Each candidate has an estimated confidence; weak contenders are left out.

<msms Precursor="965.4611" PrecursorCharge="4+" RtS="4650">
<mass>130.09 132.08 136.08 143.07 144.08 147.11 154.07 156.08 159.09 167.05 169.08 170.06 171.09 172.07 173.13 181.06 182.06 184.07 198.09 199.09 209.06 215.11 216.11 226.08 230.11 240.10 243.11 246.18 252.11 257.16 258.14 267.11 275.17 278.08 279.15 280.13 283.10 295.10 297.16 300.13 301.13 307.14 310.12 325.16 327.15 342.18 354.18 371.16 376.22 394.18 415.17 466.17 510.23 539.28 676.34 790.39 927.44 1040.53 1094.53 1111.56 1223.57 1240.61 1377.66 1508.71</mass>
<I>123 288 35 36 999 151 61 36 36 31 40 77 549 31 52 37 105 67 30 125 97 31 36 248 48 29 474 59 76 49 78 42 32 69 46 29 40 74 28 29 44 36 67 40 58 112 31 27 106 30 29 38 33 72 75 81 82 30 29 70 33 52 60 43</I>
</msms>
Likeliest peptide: (carb)-SKLTVDKSRWQQGNVFSC(cam)SVMHEALHNHYTQK (0.90)
Modified residues: carbamylation on the N-terminus and carbamidomethylation on C18 | Calculated monoisotopic mass: 3857.8478 Da | Intensity explained: 21% | Backbone bonds with an ion: 12 of 31 | Precursor neutral mass: 3857.815 Da | Order not shown by the fragments: S1-V20
Peak labels: 147.11 -> y1, 275.17 -> y2, 376.22 -> y3, 539.28 -> y4, 676.34 -> y5, 790.39 -> y6, 927.44 -> y7, 1040.53 -> y8, 1111.56 -> y9, 1240.61 -> y10, 1377.66 -> y11, 1508.71 -> y12, 130.09 -> y1-NH3, 257.16 -> y2-H2O, 258.14 -> y2-NH3, 1094.53 -> y9-NH3, 300.13 -> int. QGN, 136.08 -> imm. Y, 159.09 -> imm. W

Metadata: The origin of the sample is Homo sapiens. Sample details: material: aqueous humor; method: label-free shotgun LC-MS/MS, Q Exactive. Fragmentation = HCD.